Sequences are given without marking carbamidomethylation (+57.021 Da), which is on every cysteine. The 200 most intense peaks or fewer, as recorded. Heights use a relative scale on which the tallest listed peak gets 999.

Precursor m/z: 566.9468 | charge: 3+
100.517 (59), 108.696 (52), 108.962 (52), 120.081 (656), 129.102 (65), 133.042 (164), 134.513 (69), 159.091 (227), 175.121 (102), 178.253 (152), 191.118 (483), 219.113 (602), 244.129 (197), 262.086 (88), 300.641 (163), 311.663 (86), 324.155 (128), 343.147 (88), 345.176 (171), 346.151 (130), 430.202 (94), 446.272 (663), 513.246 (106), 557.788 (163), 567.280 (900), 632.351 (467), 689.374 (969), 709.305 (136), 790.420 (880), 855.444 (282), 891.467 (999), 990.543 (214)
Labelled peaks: 175.121 y1; 446.272 y4; 632.351 y5; 689.374 y6; 790.420 y7; 891.467 y8; 990.543 y9; 219.113 b2; 709.305 b7; 191.118 a2; 262.086 int(TC); 120.081 F immonium; 133.042 C(cam) immonium; 159.091 W immonium
Possible peptides:
- FAAGTTCVTTGWGLTR [0.99]
Formula: C74H115N21O23S; Mass error: -0.6 ppm; Explained intensity: 69%; Cleavages seen: 8 of 15; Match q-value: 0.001; Peptide ends: one end was not made by the enzyme; Residues the ladder does not order: F1-A2, A3-C7, G13-T15

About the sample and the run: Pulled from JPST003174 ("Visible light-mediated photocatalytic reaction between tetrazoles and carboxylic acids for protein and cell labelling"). The protease used was trypsin. Ions fragmented via HCD.